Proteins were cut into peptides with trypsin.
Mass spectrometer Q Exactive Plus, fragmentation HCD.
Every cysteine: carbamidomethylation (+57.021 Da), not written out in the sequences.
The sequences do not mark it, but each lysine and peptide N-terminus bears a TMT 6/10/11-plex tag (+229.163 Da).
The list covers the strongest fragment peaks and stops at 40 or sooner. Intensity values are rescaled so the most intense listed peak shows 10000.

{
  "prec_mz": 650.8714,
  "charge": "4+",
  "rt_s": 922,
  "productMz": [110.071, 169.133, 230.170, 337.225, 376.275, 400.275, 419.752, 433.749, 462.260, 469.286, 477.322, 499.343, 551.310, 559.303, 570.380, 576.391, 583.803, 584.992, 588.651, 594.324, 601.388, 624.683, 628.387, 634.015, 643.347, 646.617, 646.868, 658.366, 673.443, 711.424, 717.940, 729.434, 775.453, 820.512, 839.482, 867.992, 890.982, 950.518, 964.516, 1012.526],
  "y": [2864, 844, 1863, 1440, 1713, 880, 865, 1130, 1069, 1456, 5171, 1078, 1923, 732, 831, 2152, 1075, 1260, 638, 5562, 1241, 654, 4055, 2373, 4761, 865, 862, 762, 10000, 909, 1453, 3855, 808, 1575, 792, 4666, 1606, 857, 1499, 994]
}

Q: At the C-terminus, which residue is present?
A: K, that is, lysine.

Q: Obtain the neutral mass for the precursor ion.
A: Neutral mass: 2599.456 Da; formula: (m/z − 1.00728) × 4.

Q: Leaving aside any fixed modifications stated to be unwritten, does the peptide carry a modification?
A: No, there is none to report.

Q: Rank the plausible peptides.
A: AVVETHGQDKQEFPVTK (prob. 99%)

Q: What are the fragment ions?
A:
376.275: y1
477.322: y2
576.391: y3
673.443: y4
337.225: y4++
820.512: y5
717.940: y8++
775.453: y9++
839.482: y10++
867.992: y11++
624.683: y12+++
658.366: y13+++
400.275: b2
499.343: b3
628.387: b4
729.434: b5
433.749: b6++
462.260: b7++
583.803: b9++
551.310: b11+++
890.982: b12++
594.324: b12+++
964.516: b13++
643.347: b13+++
711.424: b5-H2O
646.617: parent-NH3++++
110.071: H immonium
230.170: whole tag
646.868: parent-NH3++++ isotope

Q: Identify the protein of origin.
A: Protein-serine/threonine kinase (CTHT_0013820, G0S1J5, Chaetomium thermophilum), residues 344 to 360.

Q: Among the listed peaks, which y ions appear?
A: y1, y2, y3, y4, y5, y8, y9, y10, y11, y12 and y13.

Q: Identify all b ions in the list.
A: b2, b3, b4, b5, b6, b7, b9, b11, b12 and b13.